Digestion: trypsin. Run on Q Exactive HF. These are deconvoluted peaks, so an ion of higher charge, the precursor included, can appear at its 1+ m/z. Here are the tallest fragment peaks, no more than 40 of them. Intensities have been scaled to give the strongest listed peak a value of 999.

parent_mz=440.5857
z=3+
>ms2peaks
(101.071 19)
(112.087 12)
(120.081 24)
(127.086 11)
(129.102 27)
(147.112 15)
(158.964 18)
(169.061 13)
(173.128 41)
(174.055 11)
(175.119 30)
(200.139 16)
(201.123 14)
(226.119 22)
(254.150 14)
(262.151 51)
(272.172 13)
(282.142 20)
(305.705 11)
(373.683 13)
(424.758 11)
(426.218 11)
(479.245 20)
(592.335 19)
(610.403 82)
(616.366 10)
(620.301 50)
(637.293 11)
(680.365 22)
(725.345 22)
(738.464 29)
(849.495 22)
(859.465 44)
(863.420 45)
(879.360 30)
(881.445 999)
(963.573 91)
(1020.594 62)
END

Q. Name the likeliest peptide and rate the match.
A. {"EGLGPQQPLKPR": "confident, 99%"}

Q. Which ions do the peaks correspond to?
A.
101.07  Imm-Q
112.09  Imm-R-NH3
169.06  b2-H2O
175.12  y1
272.17  y2
282.14  b3-H2O
305.71  y5²⁺
610.40  y5
738.46  y6
849.50  y7-NH3
963.57  y8
1020.59  y9

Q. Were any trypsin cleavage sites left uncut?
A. No missed sites.

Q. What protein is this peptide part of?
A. Putative SNF7 protein (NVIE_008280, A0A060HNA5), residues 22 to 33.